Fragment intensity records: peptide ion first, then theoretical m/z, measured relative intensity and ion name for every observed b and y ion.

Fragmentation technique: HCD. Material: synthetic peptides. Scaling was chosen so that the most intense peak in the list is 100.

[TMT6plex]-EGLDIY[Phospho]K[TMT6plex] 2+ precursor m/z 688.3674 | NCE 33
359.213 46 b1
376.276 25 y1
416.234 19 b2
529.318 32 b3
619.305 21 y2
644.345 100 b4
732.389 73 y3
757.429 16 b5
847.416 32 y4
960.500 5 y5
1000.459 9 b6
1017.522 30 y6

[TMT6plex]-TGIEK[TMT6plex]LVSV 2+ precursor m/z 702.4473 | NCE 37
205.118 4 y2
331.218 23 b1
388.239 13 b2
494.316 46 b5²⁺
501.323 14 b3
550.858 97 b6²⁺
600.392 100 b7²⁺
630.366 17 b4
643.908 35 b8²⁺
774.529 10 y5
903.571 6 y6
987.624 1 b5
1016.655 2 y7
1073.677 9 y8
1100.708 2 b6

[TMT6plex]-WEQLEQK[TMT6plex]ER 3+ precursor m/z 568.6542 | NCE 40
175.119 100 y1
304.162 12 y2
331.213 5 y3²⁺
395.243 36 y4²⁺
416.250 42 b1
459.764 8 y5²⁺
516.306 8 y6²⁺
545.292 95 b2
580.335 21 y7²⁺
644.857 31 y8²⁺
661.419 5 y3
673.351 99 b3
700.901 11 b7²⁺
765.422 39 b8²⁺
786.435 34 b4
789.478 12 y4
915.477 29 b5
918.521 14 y5
1031.605 11 y6
1043.536 10 b6
1159.663 11 y7
1288.706 16 y8

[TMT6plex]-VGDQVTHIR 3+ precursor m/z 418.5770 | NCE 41
175.119 36 y1
213.135 15 y3²⁺
263.658 3 y4²⁺
288.203 22 y2
329.239 18 b1
386.260 20 b2
425.262 22 y3
501.287 100 b3
526.310 35 y4
625.378 6 y5
629.346 23 b4
728.414 1 b5

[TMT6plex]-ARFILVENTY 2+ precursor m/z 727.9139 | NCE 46
182.081 90 y1
283.129 27 y2
301.207 37 b1
415.776 83 b5²⁺
457.308 73 b2
465.310 47 b6²⁺
529.832 50 b7²⁺
586.853 13 b8²⁺
604.377 47 b3
717.461 90 b4
830.545 100 b5
929.613 30 b6
1058.656 23 b7
1172.699 13 b8

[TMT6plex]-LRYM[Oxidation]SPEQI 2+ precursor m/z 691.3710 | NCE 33
132.102 6 y1
260.160 17 y2
343.254 6 b1
405.231 4 b4²⁺
448.747 14 b5²⁺
486.256 24 y4
497.273 5 b6²⁺
499.355 6 b2
561.794 65 b7²⁺
573.288 10 y5
625.824 100 b8²⁺
809.454 5 b4
896.486 8 b5
1039.488 3 y8
1122.582 14 b7

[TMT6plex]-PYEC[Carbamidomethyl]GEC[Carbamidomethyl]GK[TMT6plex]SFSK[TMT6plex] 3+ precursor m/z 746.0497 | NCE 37
376.276 80 y1
463.308 59 y2
490.286 52 b2
527.837 12 y5²⁺
556.347 27 y6²⁺
610.376 38 y3
619.329 100 b3
636.363 65 y7²⁺
697.408 84 y4
700.884 18 y8²⁺
729.395 44 y9²⁺
770.370 40 b9²⁺
779.360 14 b4
809.410 100 y10²⁺
813.886 24 b10²⁺
836.381 11 b5
873.931 63 y11²⁺
887.421 18 b11²⁺
930.937 23 b12²⁺
955.463 36 y12²⁺
965.424 51 b6
1111.688 21 y6
1125.454 11 b7
1271.718 24 y7
1457.782 16 y9

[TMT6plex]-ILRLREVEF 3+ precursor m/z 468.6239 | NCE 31
166.086 100 y1
306.723 23 b3²⁺
343.254 21 b1
363.265 9 b4²⁺
441.316 19 b5²⁺
456.338 13 b2
505.837 15 b6²⁺
531.309 13 y8²⁺
555.371 9 b7²⁺
619.893 47 b8²⁺
792.425 30 y6

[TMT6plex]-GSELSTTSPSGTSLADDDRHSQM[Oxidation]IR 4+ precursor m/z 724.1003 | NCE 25
435.238 45 y3
503.266 9 b3
616.350 14 b4
634.630 45 y17³⁺
663.641 14 y18³⁺
680.307 9 y11²⁺
703.382 23 b5
804.430 14 b6
859.400 14 y15²⁺
902.916 14 y16²⁺
905.478 9 b7
951.442 100 y17²⁺
992.510 23 b8
994.958 23 y18²⁺
1045.482 9 y19²⁺

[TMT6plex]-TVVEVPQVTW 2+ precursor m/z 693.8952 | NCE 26
205.097 8 y1
306.145 24 y2
405.213 2 y3
430.286 1 b2
529.355 3 b3
630.325 15 y5
658.397 19 b4
757.466 100 b5
982.577 26 b7
1081.646 23 b8
1182.693 4 b9

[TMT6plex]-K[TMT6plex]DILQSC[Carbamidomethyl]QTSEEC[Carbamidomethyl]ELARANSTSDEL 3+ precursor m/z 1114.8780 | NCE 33
351.731 87 b2²⁺
408.273 34 b3²⁺
464.815 53 b4²⁺
528.845 95 b5²⁺
572.361 42 b6²⁺
587.428 16 b1
652.376 39 b7²⁺
716.405 100 b8²⁺
766.929 82 b9²⁺
810.445 42 b10²⁺
815.539 16 b3
874.966 50 b11²⁺
928.623 29 b4
939.488 37 b12²⁺
992.464 37 y9
1019.503 21 b13²⁺
1056.682 26 b5
1063.501 37 y10
1084.024 26 b14²⁺
1140.566 24 b15²⁺
1143.714 16 b6
1176.085 13 b16²⁺
1176.585 39 y11
1254.135 16 b17²⁺
1305.628 18 y12
1346.675 26 b19²⁺
1390.191 11 b20²⁺
1465.659 21 y13
1594.701 13 y14

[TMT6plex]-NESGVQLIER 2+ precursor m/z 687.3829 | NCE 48
175.119 100 y1
304.162 12 y2
344.213 30 b1
417.246 6 y3
473.256 21 b2
530.330 5 y4
560.288 14 b3
617.309 63 b4
658.388 2 y5
716.378 32 b5
757.457 1 y6
814.478 3 y7
844.436 25 b6
901.510 6 y8
957.520 3 b7
1030.553 2 y9

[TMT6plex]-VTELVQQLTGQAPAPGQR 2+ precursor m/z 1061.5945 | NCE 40
175.119 21 y1
303.178 3 y2
329.239 45 b1
360.199 2 y3
430.286 29 b2
441.233 5 y9²⁺
457.252 32 y4
528.289 6 y5
559.329 100 b3
625.342 35 y6
672.413 70 b4
696.379 17 y7
771.481 45 b5
824.437 5 y8
881.459 19 y9
899.540 26 b6
982.506 19 y10
1027.599 20 b7
1095.591 18 y11
1140.683 9 b8
1223.649 18 y12
1241.730 3 b9
1351.708 25 y13
1426.810 4 b11
1450.776 21 y14
1497.847 2 b12
1563.860 13 y15
1692.903 7 y16
1793.950 16 y17